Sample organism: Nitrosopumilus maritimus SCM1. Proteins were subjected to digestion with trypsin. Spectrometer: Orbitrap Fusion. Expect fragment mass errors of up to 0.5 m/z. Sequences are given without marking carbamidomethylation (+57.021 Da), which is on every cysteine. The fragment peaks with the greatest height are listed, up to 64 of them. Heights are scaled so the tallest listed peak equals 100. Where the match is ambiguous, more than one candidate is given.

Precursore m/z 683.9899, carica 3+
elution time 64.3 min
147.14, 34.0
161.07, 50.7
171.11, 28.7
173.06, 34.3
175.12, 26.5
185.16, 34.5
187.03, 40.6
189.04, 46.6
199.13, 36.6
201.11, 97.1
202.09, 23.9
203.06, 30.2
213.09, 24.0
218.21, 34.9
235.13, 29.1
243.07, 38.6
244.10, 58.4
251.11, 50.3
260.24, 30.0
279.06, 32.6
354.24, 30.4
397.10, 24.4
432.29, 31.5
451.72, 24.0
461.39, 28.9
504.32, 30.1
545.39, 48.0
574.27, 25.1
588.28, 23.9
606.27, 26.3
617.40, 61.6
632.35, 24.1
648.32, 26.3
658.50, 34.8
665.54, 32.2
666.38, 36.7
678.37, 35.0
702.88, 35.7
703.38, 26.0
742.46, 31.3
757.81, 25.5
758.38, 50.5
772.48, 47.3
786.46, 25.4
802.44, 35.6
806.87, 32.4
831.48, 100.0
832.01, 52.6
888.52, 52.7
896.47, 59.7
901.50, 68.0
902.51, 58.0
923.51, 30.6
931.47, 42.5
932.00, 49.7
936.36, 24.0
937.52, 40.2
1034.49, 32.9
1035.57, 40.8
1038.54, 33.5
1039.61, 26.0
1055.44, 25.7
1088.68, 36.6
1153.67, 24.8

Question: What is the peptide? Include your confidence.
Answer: GMAEFSNQFHVVAMQEPK (prob. 0.99)

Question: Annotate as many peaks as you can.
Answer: y1 at 147.14 | y2 at 244.10 | y5 at 632.35 | y6 at 703.38 | y7 at 802.44 | y8 at 901.50 | y8^2 at 451.72 | y9 at 1038.54 | y13^2 at 757.81 | y14^2 at 831.48 | y16^2 at 931.47 | b2 at 189.04 | b3 at 260.24 | y11-18^2 at 648.32 | b2-18 at 171.11 | a2 at 161.07 | y9+i at 1039.61

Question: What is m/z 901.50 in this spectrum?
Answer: m/z 901.50 is y8: the last 8 residues (VVAMQEPK), charge 1+.

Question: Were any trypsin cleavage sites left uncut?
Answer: None.